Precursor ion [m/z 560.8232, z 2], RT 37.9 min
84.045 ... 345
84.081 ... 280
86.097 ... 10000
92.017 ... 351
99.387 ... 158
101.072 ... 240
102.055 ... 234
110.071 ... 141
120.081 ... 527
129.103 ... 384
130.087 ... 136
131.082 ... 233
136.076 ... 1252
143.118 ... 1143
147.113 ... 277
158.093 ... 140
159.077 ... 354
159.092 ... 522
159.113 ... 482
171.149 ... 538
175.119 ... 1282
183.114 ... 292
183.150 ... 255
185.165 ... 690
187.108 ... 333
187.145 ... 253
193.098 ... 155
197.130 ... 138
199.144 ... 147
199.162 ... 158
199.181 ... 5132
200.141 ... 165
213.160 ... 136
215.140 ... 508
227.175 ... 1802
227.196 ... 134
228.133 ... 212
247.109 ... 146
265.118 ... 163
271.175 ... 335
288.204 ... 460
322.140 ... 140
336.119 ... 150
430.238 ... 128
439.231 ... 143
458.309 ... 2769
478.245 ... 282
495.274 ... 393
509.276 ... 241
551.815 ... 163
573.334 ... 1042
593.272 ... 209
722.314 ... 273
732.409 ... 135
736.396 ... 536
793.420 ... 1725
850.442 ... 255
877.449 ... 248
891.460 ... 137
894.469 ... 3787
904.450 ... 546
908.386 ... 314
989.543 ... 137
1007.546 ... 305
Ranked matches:
1) LLTGYDGIIR (confidence 0.99)
Modified residues: none
Formula: C51H85N13O15
Calculated mass: 1119.6288 Da
Error: +2.7 ppm
Precursor neutral mass: 1119.632 Da
Residues the ladder does not order: G7-I8
Peak annotations: {"86.097": "L/I immonium", "199.181": "a2", "894.469": "y8", "458.309": "y4", "227.175": "b2", "793.420": "y7", "175.119": "y1", "136.076": "Y immonium", "573.334": "y5", "736.396": "y6", "215.140": "internal LT", "288.204": "y2", "495.274": "y9-H2O++", "159.077": "internal TG", "271.175": "y2-NH3", "1007.546": "y9", "187.145": "internal LT-CO", "877.449": "y8-NH3", "131.082": "internal TG-CO", "551.815": "parent-H2O++", "336.119": "internal GYD", "322.140": "internal TGY", "158.093": "y1-NH3", "197.130": "internal LT-H2O", "989.543": "y9-H2O"}

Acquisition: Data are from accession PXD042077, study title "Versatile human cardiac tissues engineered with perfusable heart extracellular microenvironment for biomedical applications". Organism of origin: Sus scrofa domesticus. Sample conditions: material: decellularized heart extracellular matrix hydrogel. Proteins were digested with trypsin. Which instrument and fragmentation? Q Exactive HF and HCD.